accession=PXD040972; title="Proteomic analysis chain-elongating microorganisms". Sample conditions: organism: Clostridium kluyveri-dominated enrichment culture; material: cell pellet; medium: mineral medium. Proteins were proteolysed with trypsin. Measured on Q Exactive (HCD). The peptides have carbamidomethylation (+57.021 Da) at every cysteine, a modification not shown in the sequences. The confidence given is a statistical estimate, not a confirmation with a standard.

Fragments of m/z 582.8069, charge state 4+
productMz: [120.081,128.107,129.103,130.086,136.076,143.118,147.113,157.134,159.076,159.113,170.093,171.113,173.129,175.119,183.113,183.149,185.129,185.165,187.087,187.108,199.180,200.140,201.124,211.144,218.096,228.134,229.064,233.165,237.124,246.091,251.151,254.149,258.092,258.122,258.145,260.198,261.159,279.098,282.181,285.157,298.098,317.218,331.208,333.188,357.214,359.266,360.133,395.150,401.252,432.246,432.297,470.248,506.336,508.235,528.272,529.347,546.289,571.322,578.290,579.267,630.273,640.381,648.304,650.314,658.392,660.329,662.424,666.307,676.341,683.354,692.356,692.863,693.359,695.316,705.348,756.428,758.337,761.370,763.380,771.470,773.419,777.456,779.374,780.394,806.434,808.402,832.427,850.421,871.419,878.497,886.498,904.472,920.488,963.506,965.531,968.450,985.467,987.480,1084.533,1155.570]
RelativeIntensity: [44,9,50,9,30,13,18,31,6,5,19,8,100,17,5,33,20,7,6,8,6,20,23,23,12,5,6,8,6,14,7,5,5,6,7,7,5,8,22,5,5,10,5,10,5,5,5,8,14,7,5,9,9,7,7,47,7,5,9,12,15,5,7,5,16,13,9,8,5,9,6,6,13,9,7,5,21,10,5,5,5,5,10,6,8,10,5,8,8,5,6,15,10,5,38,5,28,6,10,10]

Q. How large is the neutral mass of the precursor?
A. 2327.198 Da, i.e. (m/z − 1.00728) × 4.

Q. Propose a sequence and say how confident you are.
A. LAPCHLASLPLAVNIQCHSAR
Est. probability: 0.99
Runners-up: none in contention

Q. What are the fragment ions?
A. 175.119 y1, 333.188 y3, 470.248 y4, 630.273 y5, 758.337 y6, 871.419 y7, 985.467 y8, 1084.533 y9, 1155.570 y10, 578.290 y10 2+, 683.354 y12 2+, 546.289 y15 3+, 185.129 b2, 282.181 b3, 579.267 b5, 692.356 b6, 763.380 b7, 850.421 b8, 963.506 b9, 968.450 y8-NH3, 832.427 b8-H2O, 157.134 a2, 285.157 AVN internal, 395.150 PCH internal, 508.235 PCHL internal, 666.307 PCHLAS internal

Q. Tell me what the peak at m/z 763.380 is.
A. The peak at m/z 763.380 is b7: the first 7 residues (LAPCHLA), charge 1+.

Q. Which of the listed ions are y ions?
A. y1, y3, y4, y5, y6, y7, y8, y9, y10, y12 and y15.